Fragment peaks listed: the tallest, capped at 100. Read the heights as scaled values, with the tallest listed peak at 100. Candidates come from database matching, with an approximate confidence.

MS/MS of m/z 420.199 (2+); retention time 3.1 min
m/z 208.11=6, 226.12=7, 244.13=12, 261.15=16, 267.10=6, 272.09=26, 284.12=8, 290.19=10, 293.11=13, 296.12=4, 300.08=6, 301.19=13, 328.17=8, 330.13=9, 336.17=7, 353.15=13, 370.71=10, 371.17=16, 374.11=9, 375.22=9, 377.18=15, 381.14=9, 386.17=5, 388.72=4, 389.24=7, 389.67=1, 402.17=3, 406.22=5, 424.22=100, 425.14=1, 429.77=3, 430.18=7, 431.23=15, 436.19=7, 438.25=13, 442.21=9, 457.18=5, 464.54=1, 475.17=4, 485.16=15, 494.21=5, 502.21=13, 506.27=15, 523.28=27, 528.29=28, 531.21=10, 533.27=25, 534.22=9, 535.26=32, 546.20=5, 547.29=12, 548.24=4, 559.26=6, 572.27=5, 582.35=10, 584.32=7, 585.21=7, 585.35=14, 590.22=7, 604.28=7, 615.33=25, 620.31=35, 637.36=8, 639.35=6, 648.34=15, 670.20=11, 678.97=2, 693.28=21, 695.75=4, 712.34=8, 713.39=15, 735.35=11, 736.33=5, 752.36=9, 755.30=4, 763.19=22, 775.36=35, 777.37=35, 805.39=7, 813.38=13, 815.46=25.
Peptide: SDNVYNK (confidence 90%)
Modified residues: none
Calculated mass: 838.3821 Da
Share of listed intensity explained: 24%
Measured neutral mass: 838.383 Da
Stretches of unproven order: D2-N3
Marked peaks: y2 261.15, y3 424.22, y4 523.28, y6 752.36, b6 693.28, y4-17 506.27, y5-17 620.31, b3-17 300.08, internal NVY 377.18

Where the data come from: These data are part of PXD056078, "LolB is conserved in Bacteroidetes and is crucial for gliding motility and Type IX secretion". The sample originates from Flavobacterium johnsoniae. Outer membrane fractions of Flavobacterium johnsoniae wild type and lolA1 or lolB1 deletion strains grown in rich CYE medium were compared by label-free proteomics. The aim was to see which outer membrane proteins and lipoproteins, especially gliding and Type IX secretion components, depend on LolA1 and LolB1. The sample was digested using trypsin. Spectra from timsTOF Pro.